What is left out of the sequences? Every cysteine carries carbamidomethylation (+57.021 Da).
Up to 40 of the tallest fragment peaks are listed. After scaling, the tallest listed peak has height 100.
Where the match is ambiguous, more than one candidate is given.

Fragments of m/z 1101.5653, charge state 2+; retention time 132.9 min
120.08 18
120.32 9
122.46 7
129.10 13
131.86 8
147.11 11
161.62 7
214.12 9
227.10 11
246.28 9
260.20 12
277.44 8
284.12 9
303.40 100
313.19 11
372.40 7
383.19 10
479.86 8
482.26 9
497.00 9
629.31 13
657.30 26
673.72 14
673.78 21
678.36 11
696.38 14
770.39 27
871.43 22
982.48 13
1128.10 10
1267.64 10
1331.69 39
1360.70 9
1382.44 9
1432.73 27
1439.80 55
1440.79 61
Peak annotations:
1331.69 → y12
770.39 → b7
1432.73 → y13
657.30 → b6
871.43 → b8
120.08 → imm F
129.10 → y1-H2O
629.31 → a6
260.20 → y2
147.11 → y1
1267.64 → b12
Candidate: FSDLGHLTPEVAAEFNDVIK, fairly high, 90%
Modifications: none; Formula: C100H152N24O32; Precursor mass error: +7.1 ppm; Intensity explained: 33%; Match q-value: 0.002; Source protein: Sarcoplasmic calcium-binding protein, isoform C (CBP, M9PHB8); Position in protein: 155-174; Taxon: Drosophila melanogaster; Measured neutral mass: 2201.116 Da

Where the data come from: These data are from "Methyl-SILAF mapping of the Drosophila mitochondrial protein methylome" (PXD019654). Species: Drosophila melanogaster. The digesting enzyme was trypsin. Ion dissociation was performed by HCD.